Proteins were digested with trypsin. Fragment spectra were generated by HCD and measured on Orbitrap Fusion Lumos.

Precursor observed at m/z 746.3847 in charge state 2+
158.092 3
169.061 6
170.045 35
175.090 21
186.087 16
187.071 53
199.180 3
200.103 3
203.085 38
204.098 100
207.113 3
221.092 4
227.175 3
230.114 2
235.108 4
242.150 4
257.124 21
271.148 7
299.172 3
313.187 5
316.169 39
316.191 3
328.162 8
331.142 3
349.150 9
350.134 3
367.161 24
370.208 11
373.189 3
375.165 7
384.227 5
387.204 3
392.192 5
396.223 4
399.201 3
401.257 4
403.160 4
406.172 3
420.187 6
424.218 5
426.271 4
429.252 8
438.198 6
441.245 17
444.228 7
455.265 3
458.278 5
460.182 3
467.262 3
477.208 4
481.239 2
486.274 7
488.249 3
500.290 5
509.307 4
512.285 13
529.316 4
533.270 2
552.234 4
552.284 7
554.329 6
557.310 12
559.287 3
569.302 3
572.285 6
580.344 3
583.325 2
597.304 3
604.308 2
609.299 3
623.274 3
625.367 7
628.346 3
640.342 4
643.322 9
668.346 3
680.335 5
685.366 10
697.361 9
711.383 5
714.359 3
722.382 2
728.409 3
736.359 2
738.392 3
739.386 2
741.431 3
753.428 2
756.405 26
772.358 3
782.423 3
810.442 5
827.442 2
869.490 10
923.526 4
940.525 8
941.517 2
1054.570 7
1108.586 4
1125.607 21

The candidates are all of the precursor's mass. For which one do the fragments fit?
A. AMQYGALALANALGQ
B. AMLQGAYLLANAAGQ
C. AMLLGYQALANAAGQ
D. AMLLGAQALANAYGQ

Choice D, AMLLGAQALANAYGQ. Matched b and y ions: 3 for A, 5 for B, 5 for C and 16 for D.

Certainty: firm
Fragment assignments:
* 204.098 = y2 +GQ
* 367.161 = y3 +Y
* 438.198 = y4 +A
* 623.274 = y6 +AN
* 736.359 = y7 +L
* 203.085 = b2 +AM
* 316.169 = b3 +L
* 429.252 = b4 +L
* 486.274 = b5 +G
* 557.310 = b6 +A
* 685.366 = b7 +Q
* 756.405 = b8 +A
* 869.490 = b9 +L
* 940.525 = b10 +A
* 1054.570 = b11 +N
* 1125.607 = b12 +A
* 186.087 = y2-H2O
* 187.071 = y2-NH3
* 349.150 = y3-H2O
* 350.134 = y3-NH3
* 420.187 = y4-H2O
* 668.346 = b7-NH3
* 738.392 = b8-H2O
* 739.386 = b8-NH3
* 1108.586 = b12-NH3
* 175.090 = a2
* 401.257 = a4
* 458.278 = a5
* 529.316 = a6
* 728.409 = a8
* 199.180 = internal-LL-CO
* 200.103 = internal-AQ
* 207.113 = internal-AY-CO
* 221.092 = internal-YG
* 227.175 = internal-LL
* 235.108 = internal-AY
* 242.150 = internal-LGA
* 257.124 = internal-GAQ
* 299.172 = internal-LAN
* 313.187 = internal-QAL
* 328.162 = internal-GAQA
* 370.208 = internal-LGAQ
* 406.172 = internal-NAYG